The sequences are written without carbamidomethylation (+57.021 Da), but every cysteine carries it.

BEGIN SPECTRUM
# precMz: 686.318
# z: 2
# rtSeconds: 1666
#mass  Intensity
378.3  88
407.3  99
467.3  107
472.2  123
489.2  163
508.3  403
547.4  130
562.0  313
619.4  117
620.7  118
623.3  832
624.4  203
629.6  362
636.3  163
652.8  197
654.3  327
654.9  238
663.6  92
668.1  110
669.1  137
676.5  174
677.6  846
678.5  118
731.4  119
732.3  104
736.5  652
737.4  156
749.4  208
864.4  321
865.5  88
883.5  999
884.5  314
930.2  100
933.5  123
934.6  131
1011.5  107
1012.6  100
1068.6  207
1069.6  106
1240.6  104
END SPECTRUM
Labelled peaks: 407.3 -> y3 +M(ox)IK, 508.3 -> y4 +T, 623.3 -> y5 +D, 736.5 -> y6 +I, 883.5 -> y7 +F, 1011.5 -> y8 +Q, 1068.6 -> y9 +G, 1240.6 -> y11 +GD, 489.2 -> b5, 636.3 -> b6 +F, 749.4 -> b7 +I, 864.4 -> b8 +D, 472.2 -> b5-NH3, 677.6 -> parent-H2O++, 624.4 -> y5 isotope, 737.4 -> y6 isotope, 884.5 -> y7 isotope, 1069.6 -> y9 isotope
Call: MGDGQFIDTM(ox)IK
Confidence in the match: high, 99%
Theoretical neutral mass: 1370.6210 Da
Explained intensity: 64%
Bonds covered: 8 of 11
Measured neutral mass: 1370.621 Da
Residues whose order the peaks leave open: G2-D3, M10-K12

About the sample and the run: The origin of the sample is Eubacterium limosum. Recorded for this sample: strain: ATCC 8486; genome: CP019962.1; material: cells; treatment: gamma-butyrobetaine as growth substrate; dose: 50 mM; medium: defined anaerobic low salt medium. Protein digestion was performed with trypsin. Data were collected on Orbitrap Fusion. Fragments were measured at unit resolution, so match them within 0.5 m/z.